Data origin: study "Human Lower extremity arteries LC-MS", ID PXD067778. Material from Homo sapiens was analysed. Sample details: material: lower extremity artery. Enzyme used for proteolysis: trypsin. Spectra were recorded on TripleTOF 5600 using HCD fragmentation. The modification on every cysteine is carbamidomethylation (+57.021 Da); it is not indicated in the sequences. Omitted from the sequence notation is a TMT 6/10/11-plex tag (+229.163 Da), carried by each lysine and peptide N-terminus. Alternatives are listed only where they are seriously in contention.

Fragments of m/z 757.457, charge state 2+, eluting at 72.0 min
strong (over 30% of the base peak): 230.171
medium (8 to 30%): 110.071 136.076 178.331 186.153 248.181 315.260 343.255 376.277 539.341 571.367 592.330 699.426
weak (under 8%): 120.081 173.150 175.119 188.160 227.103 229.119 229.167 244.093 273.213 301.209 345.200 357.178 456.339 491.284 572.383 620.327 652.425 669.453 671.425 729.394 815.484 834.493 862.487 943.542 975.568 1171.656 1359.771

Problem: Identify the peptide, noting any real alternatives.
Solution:
- ILDQYLYK 99%

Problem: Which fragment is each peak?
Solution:
136.076 Y immonium
230.171 cleaved tag
315.260 a(1)
343.255 b(1)
357.178 LDQ internal
376.277 y(1)
456.339 b(2)
539.341 y(2)
571.367 b(3)
652.425 y(3)
699.426 b(4)
815.484 y(4)
834.493 a(5)
862.487 b(5)
943.542 y(5)
975.568 b(6)
1171.656 y(7)

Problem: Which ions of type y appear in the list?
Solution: y1, y2, y3, y4, y5 and y7.

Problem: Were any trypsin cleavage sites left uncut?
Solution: Count: 0.

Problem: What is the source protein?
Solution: Nebulin (NEB, P20929), residues 5909 to 5916.

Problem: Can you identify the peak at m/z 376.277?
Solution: mz=376.277; ion=y(1); description=the last residue (K), charge 1+